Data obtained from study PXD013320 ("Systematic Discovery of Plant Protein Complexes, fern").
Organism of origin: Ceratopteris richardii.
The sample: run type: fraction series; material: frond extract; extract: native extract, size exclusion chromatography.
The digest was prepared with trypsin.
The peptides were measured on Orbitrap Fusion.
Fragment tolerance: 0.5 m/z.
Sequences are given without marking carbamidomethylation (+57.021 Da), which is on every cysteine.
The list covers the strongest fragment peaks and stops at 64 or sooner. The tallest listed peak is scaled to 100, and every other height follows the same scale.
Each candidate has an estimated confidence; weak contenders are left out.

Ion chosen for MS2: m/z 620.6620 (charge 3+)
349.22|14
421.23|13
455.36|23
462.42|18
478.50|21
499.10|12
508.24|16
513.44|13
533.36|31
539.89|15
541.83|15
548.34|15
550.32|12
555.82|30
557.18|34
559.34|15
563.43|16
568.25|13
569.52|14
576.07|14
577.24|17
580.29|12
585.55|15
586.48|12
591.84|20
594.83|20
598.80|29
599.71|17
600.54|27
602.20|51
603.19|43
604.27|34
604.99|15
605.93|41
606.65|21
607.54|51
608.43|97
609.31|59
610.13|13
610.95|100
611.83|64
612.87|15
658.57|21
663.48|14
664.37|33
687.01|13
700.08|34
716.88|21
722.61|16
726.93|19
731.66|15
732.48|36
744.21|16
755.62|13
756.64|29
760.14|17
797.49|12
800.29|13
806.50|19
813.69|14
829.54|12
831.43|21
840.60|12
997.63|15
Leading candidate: VNQIGSVTESIQAALDSK
Reliability: 90%
Mods: none
Formula: C78H134N22O30
Precursor mass error: +0.3 ppm
Matched intensity: 18%
Organism: Ceratopteris richardii
Residues the ladder does not order: V1-Q3, G5-S10, Q12-A13, D16-K18
Peak assignments:
ion	m/z
y3	349.22
b4	455.36
y4	462.42
b10^2	508.24
y5	533.36
b11-H2O^2	555.82
b13^2	664.37
b14^2	700.08
y7	732.48
b15^2	756.64
y15^2	760.14